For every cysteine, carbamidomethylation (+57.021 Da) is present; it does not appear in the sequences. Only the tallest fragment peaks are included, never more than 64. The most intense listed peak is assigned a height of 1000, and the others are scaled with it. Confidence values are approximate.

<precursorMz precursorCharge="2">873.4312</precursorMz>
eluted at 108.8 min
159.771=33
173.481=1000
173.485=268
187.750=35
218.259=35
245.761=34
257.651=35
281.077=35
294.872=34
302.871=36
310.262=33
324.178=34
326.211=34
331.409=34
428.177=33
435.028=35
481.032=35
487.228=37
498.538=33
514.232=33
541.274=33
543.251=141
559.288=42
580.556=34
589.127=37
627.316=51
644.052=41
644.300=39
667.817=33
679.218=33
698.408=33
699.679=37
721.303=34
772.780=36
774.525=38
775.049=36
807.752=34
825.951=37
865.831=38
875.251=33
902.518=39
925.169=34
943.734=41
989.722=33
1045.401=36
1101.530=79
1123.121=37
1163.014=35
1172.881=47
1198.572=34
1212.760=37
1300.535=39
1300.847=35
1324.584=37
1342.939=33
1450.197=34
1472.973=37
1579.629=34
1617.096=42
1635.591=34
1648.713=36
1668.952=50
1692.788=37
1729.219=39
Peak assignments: 514.23 b5-H2O | 543.25 y6 | 627.32 b6-H2O | 644.30 y7 | 1101.53 y11
Possible sequences:
1. MTELGIPVFNTPGANAN (confidence 0.60)

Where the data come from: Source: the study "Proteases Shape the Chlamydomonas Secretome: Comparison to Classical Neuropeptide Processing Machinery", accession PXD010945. The material is from Chlamydomonas reinhardtii. Experimental condition: material: soluble secretome of mating gametes; extract: SDS-PAGE gel slice, tryptic digest. Proteins were proteolysed with trypsin. MS/MS on Orbitrap Fusion, fragmentation by HCD.